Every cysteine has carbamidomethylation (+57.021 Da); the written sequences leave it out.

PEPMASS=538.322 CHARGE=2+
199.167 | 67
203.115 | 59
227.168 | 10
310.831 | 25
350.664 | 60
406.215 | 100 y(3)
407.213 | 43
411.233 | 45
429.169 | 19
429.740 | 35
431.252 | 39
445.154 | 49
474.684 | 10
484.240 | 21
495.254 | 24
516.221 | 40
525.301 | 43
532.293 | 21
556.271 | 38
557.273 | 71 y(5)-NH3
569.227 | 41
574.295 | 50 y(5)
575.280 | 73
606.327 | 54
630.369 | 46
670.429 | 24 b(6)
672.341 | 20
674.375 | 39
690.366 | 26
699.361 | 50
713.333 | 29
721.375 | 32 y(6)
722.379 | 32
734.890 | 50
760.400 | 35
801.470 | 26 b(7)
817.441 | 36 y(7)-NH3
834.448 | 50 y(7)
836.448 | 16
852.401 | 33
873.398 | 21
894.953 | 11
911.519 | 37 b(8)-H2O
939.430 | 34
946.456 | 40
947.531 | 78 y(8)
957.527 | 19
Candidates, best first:
#1 KILFPAMQK [very high, 99%]
Modifications: none | Calculated monoisotopic mass: 1074.6260 Da | Share of listed intensity explained: 28% | Cleavages seen: 6 of 8 | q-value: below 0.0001 | Observed mass: 1074.629 Da | Residues the ladder does not order: P5-A6, Q8-K9

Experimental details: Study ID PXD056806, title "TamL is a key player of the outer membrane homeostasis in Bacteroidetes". The analysed material came from Flavobacterium johnsoniae. Sample conditions: medium: CYE medium. Protease used: trypsin. The spectra were recorded on timsTOF Pro.